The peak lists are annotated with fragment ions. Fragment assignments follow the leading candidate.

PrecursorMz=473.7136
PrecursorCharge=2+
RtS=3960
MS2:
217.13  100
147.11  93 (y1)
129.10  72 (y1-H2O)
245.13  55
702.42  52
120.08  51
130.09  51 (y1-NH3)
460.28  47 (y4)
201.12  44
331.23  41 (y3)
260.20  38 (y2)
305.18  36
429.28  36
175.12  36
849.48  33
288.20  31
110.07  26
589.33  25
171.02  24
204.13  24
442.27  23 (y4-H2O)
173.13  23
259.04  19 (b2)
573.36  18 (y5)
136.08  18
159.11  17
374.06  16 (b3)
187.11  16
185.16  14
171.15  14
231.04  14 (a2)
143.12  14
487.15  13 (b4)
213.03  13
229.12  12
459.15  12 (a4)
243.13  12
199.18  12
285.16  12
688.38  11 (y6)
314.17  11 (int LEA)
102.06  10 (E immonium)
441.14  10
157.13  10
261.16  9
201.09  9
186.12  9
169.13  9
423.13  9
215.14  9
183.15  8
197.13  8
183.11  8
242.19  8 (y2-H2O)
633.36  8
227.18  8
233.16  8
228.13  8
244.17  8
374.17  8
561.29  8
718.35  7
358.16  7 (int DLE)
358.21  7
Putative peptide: C(+39.99)DDLEALK
Reliability: likely, 75%

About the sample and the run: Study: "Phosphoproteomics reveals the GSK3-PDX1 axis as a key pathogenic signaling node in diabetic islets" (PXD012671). The study's record names Homo sapiens and Mus musculus. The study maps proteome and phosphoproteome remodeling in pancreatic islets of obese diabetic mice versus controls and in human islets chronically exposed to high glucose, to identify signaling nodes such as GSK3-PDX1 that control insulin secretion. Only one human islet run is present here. Experimental condition: material: pancreatic islets. Proteins were subjected to digestion with trypsin. The spectra come from Q Exactive, and fragmentation was by HCD.